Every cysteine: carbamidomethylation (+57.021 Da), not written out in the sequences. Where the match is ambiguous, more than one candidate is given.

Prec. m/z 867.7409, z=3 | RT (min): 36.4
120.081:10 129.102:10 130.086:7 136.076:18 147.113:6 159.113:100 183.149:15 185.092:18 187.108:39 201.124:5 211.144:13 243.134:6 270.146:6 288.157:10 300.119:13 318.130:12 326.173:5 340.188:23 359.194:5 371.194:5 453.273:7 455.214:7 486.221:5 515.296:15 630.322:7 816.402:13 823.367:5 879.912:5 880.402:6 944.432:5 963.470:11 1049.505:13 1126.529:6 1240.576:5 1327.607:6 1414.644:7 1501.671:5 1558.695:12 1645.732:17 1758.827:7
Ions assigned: 147.113 -> y1 +K, 359.194 -> y3 +PD, 515.296 -> y4 +R, 630.322 -> y5 +D, 816.402 -> y6 +W, 963.470 -> y7 +F, 1126.529 -> y8 +Y, 1240.576 -> y9 +N, 1327.607 -> y10 +S, 1414.644 -> y11 +S, 1501.671 -> y12 +S, 1558.695 -> y13 +G, 1645.732 -> y14 +S, 823.367 -> y14^2, 1758.827 -> y15 +L, 879.912 -> y15^2, 944.432 -> y16^2 +E, 1049.505 -> y18^2 +PL, 187.108 -> b2 +SV, 288.157 -> b3 +T, 129.102 -> y1-H2O, 130.086 -> y1-NH3, 270.146 -> b3-H2O, 371.194 -> b4-H2O, 486.221 -> b5-H2O, 159.113 -> a2, 183.149 -> internal PL-CO, 201.124 -> internal VT, 211.144 -> internal PL, 243.134 -> internal LE, 300.119 -> internal TTD-H2O, 318.130 -> internal TTD, 326.173 -> internal DPL, 340.188 -> internal PLE, 453.273 -> internal PLEL, 455.214 -> internal DPLE, 120.081 -> imm F, 136.076 -> imm Y
Ranking: {"SVTTDPLELSGSSSNYFWDRPDK": "99%"}
Modified residues: none | Molecular formula: C114H169N29O41 | Explained intensity: 95% | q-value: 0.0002 | Organism: Gallus gallus | Observed mass: 2600.201 Da | Order taken from the database: S1-V2, T4-D5, P6-L7, P21-D22

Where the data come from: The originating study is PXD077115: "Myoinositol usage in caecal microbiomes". The sample was obtained from Gallus gallus. Digest: trypsin. Acquired on Q Exactive HF with HCD.